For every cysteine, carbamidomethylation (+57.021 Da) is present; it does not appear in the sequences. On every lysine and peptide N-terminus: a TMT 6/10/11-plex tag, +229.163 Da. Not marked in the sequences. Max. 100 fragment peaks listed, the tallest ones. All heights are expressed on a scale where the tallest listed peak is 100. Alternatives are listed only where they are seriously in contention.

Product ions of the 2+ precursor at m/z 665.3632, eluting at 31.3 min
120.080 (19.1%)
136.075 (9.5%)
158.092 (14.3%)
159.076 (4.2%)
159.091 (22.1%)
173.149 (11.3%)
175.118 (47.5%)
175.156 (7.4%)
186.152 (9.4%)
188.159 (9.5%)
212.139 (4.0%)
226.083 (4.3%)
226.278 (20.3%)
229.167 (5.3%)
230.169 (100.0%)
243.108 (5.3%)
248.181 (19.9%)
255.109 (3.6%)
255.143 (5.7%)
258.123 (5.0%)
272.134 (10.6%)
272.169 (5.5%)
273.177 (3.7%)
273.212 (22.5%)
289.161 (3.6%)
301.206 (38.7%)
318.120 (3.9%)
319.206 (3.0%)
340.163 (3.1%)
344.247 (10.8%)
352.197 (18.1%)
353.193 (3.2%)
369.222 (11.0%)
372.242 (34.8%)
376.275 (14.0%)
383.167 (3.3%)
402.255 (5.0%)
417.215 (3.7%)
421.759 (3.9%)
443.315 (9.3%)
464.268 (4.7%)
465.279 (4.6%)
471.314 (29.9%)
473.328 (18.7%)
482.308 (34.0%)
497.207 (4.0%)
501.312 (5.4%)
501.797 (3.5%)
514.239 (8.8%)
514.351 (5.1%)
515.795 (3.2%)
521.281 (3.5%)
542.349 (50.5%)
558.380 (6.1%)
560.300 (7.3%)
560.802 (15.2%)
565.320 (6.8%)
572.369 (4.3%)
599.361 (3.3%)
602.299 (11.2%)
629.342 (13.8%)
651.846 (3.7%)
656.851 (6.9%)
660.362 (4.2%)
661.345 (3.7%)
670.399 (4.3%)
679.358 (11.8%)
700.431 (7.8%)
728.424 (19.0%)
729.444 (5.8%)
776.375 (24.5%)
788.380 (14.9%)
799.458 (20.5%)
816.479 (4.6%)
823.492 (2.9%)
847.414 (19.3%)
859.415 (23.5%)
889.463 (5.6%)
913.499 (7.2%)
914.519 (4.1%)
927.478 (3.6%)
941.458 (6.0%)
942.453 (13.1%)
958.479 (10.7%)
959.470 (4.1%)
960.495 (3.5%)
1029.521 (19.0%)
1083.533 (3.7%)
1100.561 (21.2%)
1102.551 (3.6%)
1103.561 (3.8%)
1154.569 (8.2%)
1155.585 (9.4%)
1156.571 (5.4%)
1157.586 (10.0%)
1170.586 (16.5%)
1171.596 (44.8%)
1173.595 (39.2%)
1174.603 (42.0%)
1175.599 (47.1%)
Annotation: 175.118 y1 +R; 289.161 y2 +N; 417.215 y3 +Q; 602.299 y5 +AN; 788.380 y6 +W; 859.415 y7 +A; 958.479 y8 +V; 1029.521 y9 +A; 301.206 b1 +A; 372.242 b2 +A; 471.314 b3 +V; 542.349 b4 +A; 728.424 b5 +W; 799.458 b6 +A; 913.499 b7 +N; 158.092 y1-NH3; 272.134 y2-NH3; 514.239 y4-NH3; 941.458 y8-NH3; 273.212 a1; 344.247 a2; 443.315 a3; 514.351 a4; 700.431 a5; 656.851 prec-NH3 2+; 159.091 imm. W; 230.169 tag ion
Top hit: AAVAWANQNR
Confidence: high
Modified residues: only the fixed ones
Calculated mass: 1328.7152 Da
Precursor error: -2.5 ppm
Matched intensity: 43%
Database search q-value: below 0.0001
Source protein: Enhancer of mRNA-decapping protein 3 (EDC3, Q96F86)
Location: 427-436
Taxon: Homo sapiens
Precursor neutral mass: 1328.712 Da

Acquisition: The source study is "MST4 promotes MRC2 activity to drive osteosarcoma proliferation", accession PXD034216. Sample origin: Homo sapiens. The sample: strain: SaOS-2; material: osteosarcoma cells; tmt mix: MST4 overexpression and empty vector control, three replicates each. Digestion was done with trypsin. Mass spectrometer Orbitrap Fusion, fragmentation HCD.